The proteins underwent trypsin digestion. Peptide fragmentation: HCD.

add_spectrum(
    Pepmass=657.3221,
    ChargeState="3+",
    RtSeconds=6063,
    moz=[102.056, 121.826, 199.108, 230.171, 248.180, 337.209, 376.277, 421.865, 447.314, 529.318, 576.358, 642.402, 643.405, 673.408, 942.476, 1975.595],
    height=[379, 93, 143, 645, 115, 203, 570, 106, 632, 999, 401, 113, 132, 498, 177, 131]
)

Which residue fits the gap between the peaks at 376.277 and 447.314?
A difference of 71.037 is observed; it matches alanine (A), residue mass 71.037.

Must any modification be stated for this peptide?
Yes, the peptide bears a TMT 6/10/11-plex tag on the N-terminus, phosphorylation on S6 and a TMT 6/10/11-plex tag on K13.

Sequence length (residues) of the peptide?
It contains 13 residues.

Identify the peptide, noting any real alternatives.
[TMT6plex]-ALDIDS[Phospho]DEEPEAK[TMT6plex]
Confidence: 99%
Not ruled out: none

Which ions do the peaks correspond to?
- b3, 529.318
- intact tag, 230.171
- y2, 447.314
- y1, 376.277
- y4, 673.408
- y3, 576.358
- immonium E, 102.056
- y4++, 337.209
- b4, 642.402

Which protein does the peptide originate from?
Rho guanine nucleotide exchange factor 26 (Arhgef26, D3YYY8), residues 385 to 397.

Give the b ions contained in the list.
b3 and b4.